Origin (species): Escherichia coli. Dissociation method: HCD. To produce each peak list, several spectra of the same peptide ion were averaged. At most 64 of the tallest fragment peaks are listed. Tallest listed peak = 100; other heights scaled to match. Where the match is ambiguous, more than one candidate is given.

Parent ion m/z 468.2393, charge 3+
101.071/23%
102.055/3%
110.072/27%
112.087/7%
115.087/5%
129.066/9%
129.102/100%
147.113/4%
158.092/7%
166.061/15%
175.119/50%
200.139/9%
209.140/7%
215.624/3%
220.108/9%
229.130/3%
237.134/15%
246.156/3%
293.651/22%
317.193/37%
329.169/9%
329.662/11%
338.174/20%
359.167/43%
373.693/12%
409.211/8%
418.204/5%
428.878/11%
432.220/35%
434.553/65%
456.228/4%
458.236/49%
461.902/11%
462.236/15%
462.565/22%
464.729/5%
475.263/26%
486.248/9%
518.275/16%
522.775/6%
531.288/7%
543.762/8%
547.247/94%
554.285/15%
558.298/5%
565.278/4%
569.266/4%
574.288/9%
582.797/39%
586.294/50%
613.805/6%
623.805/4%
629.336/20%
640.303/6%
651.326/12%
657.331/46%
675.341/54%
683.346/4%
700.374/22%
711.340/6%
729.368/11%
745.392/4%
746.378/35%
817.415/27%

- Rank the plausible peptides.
    RSDVQAAKDDAAR, probability 99%

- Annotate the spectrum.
  101.071 immonium Q
112.087 immonium R-NH3
158.092 y1-NH3
175.119 y1
200.139 internal-AK
229.130 y2-NH3
246.156 y2
293.651 b5 2+
317.193 y3
329.169 b6 2+
329.662 y6-NH3 2+
338.174 y6 2+
359.167 b3
373.693 y7 2+
409.211 y8 2+
432.220 y4
458.236 b4
462.236 prec-H2O 3+
462.565 prec-NH3 3+
464.729 y9-NH3 2+
486.248 b9 2+
522.775 y10 2+
543.762 b10 2+
547.247 y5
558.298 a5
569.266 b5-NH3
586.294 b5
623.805 y12 2+
629.336 a6
640.303 b6-NH3
657.331 b6
675.341 y6
711.340 b7-NH3
746.378 y7
817.415 y8